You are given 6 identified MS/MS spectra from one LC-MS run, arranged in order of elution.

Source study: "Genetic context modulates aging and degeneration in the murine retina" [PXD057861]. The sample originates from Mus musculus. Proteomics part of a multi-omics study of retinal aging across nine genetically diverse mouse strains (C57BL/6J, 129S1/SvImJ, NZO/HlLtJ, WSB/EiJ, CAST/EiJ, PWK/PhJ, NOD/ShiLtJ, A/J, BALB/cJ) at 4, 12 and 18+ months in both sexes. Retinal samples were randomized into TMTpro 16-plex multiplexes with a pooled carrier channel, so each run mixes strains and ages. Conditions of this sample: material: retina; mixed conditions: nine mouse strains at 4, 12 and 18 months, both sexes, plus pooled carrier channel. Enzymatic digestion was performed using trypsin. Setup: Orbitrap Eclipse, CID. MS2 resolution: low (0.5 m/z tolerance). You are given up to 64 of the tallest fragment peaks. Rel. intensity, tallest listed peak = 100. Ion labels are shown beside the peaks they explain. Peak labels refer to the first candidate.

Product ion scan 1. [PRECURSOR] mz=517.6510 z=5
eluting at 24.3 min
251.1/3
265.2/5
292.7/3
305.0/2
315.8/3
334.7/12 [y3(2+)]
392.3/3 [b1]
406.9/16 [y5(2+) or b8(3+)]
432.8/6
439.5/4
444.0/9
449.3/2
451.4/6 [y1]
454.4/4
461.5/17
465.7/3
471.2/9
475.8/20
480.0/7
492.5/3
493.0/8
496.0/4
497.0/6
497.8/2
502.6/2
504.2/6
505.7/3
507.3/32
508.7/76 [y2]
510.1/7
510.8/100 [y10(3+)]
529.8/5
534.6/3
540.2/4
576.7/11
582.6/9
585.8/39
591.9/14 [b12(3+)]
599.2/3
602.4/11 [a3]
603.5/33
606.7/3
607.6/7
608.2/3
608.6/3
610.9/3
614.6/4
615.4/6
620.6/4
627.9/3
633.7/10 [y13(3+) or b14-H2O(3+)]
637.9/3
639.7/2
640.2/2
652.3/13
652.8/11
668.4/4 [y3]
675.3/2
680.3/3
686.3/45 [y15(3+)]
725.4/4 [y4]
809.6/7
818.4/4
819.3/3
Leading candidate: [+304.2071]-SHTGDRPYQC[+57.0215]EHSGC[+57.0215]GK[+304.2071] (very strong)
Elemental formula: C94[13C]14H168N30[15N]4O35S2
Calculated monoisotopic mass: 2583.2204 Da
Residues whose order the peaks leave open: T3-P7, Y8-H12

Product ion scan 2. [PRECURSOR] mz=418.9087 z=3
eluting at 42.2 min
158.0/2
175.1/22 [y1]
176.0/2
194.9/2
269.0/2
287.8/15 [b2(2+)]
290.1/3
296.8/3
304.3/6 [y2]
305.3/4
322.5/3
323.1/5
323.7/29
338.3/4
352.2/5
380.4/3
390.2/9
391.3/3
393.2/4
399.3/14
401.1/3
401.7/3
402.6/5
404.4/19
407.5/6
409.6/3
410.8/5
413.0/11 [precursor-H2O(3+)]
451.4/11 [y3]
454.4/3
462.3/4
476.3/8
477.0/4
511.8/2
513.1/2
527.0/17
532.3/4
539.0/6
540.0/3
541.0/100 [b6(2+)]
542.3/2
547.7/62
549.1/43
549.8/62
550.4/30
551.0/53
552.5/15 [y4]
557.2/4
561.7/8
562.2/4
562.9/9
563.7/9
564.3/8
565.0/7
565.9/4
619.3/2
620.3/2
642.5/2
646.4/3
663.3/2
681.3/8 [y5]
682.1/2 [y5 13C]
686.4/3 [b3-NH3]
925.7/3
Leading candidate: [+304.2071]-LRETFER (very strong)
Elemental formula: C49[13C]7H92N14[15N]2O16
Calculated monoisotopic mass: 1253.7053 Da
Residues whose order the peaks leave open: L1-R2

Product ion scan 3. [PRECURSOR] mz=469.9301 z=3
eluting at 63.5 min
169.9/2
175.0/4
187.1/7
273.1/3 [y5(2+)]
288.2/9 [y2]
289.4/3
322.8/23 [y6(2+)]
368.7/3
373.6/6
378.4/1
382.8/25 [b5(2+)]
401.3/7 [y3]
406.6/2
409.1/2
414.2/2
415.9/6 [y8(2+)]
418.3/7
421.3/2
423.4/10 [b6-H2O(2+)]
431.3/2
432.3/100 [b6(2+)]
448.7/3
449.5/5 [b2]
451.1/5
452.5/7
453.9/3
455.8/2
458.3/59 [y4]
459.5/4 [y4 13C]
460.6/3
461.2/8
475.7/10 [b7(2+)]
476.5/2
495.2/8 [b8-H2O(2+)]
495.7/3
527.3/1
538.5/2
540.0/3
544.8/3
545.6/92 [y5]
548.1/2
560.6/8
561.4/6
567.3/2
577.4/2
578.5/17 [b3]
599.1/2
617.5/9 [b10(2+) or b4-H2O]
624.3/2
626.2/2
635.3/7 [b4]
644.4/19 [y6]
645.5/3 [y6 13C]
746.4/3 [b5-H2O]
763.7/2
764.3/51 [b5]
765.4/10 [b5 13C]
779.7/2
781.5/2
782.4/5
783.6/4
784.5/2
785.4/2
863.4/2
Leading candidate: [+304.2071]-SGEGEVSGLLR (very strong)
Elemental formula: C53[13C]7H103N15[15N]2O21
Calculated monoisotopic mass: 1406.7690 Da
Residues whose order the peaks leave open: S1-G2, L10-R11

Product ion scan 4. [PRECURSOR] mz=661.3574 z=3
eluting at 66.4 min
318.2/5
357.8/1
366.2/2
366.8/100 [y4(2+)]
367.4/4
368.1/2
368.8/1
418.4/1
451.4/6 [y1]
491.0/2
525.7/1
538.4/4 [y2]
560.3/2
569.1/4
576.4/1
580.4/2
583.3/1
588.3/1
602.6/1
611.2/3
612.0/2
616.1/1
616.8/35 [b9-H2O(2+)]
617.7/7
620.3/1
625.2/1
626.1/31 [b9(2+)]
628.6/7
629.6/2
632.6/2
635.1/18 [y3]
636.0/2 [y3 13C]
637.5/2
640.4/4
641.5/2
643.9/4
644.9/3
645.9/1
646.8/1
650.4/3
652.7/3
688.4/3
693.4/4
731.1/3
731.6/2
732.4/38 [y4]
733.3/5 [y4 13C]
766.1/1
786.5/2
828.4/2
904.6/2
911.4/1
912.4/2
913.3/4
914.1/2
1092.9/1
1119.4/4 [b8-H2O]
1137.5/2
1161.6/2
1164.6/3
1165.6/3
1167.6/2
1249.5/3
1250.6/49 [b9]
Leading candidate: [+304.2071]-LESEDGDSIPPSK[+304.2071] (very strong)
Elemental formula: C73[13C]14H142N16[15N]4O31
Calculated monoisotopic mass: 1981.0501 Da
Residues whose order the peaks leave open: L1-I9

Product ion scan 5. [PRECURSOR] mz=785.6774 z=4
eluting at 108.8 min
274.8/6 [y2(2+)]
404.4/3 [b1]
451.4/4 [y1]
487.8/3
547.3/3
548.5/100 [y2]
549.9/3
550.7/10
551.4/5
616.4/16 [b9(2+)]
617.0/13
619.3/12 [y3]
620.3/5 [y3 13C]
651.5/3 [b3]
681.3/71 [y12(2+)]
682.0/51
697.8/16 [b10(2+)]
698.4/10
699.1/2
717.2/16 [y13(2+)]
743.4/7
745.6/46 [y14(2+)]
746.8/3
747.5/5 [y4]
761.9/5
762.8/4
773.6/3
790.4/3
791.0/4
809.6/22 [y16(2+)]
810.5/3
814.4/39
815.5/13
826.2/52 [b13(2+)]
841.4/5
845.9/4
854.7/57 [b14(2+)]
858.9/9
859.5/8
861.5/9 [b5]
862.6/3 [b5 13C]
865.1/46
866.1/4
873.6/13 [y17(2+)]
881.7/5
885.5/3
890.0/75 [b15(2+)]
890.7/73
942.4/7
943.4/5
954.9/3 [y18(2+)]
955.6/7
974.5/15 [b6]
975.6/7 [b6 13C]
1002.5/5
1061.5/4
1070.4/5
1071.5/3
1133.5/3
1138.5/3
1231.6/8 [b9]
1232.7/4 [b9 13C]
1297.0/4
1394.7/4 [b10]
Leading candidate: [+304.2071]-VC[+57.0215]SPIISGLYQGAGAPGAGGFGAQAPK[+304.2071] (very strong)
Elemental formula: C128[13C]14H225N33[15N]4O40S
Calculated monoisotopic mass: 3138.6781 Da
Residues whose order the peaks leave open: C2-S3, P4-I5, S7-L9, G12-A13, P16-A23

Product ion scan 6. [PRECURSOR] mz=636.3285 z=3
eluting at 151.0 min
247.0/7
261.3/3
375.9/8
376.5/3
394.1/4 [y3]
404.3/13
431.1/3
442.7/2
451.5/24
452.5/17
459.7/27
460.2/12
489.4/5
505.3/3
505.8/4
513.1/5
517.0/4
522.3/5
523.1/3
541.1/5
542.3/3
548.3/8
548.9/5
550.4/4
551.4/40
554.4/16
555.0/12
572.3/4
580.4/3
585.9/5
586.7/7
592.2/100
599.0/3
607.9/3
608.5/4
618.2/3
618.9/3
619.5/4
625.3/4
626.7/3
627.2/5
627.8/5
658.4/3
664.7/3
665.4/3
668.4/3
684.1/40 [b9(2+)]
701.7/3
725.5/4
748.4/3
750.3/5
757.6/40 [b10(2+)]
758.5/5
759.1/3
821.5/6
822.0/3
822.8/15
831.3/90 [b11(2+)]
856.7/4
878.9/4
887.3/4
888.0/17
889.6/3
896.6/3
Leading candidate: [+304.2071]-LC[+57.0215]ATQFNNIFFLD (strong)
Elemental formula: C82[13C]7H132N18[15N]2O24S
Calculated monoisotopic mass: 1905.9620 Da
Residues whose order the peaks leave open: L1-I9, L12-D13